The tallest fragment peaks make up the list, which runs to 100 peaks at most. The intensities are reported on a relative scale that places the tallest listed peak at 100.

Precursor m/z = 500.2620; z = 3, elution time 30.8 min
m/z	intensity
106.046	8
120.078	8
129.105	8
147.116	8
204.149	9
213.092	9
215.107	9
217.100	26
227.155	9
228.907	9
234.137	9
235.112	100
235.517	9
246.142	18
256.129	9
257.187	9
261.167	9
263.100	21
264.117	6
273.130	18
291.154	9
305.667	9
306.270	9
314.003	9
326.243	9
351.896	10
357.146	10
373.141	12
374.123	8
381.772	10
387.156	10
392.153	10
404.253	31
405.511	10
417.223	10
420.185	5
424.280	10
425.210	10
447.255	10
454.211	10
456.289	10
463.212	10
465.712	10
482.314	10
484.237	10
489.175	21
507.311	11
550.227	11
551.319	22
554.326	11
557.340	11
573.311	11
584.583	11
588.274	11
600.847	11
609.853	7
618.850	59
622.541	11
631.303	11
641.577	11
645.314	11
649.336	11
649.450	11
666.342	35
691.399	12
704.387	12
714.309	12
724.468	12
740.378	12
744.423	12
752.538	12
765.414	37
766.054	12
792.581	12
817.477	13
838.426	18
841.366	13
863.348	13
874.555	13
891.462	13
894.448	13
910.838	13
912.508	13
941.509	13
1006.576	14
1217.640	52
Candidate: not identified
Precursor neutral mass: 1497.764 Da

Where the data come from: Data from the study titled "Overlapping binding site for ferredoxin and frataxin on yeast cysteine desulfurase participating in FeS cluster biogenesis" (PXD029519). The study's record names Escherichia coli and Saccharomyces cerevisiae. Conditions of this sample: extract: in-gel trypsin digest. Protein cleavage by trypsin. Run on TripleTOF 5600.